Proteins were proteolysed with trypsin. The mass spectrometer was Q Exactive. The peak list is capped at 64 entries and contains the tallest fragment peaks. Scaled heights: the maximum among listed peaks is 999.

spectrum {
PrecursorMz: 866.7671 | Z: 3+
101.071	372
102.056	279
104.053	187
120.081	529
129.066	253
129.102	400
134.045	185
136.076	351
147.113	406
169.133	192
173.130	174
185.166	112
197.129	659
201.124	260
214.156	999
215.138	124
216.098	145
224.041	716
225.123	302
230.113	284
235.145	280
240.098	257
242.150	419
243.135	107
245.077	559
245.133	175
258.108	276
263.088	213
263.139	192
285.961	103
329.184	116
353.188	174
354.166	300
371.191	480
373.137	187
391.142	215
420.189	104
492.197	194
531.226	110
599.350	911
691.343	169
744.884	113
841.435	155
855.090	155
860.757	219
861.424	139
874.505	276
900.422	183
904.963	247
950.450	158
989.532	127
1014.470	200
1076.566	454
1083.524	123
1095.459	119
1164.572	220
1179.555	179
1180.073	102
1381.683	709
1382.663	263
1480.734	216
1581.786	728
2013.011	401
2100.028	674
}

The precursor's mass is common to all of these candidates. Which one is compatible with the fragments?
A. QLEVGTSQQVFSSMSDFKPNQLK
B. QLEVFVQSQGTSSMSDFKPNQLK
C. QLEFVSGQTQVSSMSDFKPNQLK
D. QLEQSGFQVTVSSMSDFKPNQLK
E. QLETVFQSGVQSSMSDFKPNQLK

Select D (QLEQSGFQVTVSSMSDFKPNQLK). b and y ion matches: 9 for A, 9 for B, 10 for C, 14 for D and 9 for E.

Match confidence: 0.99
Annotated peaks: a1+ (101.071) | E immonium (102.056) | M immonium (104.053) | F immonium (120.081) | y1-H2O+ (129.102) | y1+ (147.113) | int. VT-CO (173.130) | int. VT (201.124) | a2+ (214.156) | int. LE-CO (215.138) | int. QS (216.098) | b2-NH3+ (225.123) | int. EQ-CO (230.113) | int. EQ-H2O (240.098) | b2+ (242.150) | int. LE (243.135) | int. EQ (258.108) | b3-H2O+ (353.188) | b3-NH3+ (354.166) | b3+ (371.191) | int. QSGF (420.189) | y5+ (599.350) | y12++ (691.343) | precursor-H2O+++ (860.757) | y7+ (874.505) | b8-H2O+ (900.422) | y16++ (904.963) | y8+ (989.532) | y9+ (1076.566) | y12+ (1381.683) | y13+ (1480.734) | y14+ (1581.786) | y18+ (2013.011) | y19+ (2100.028)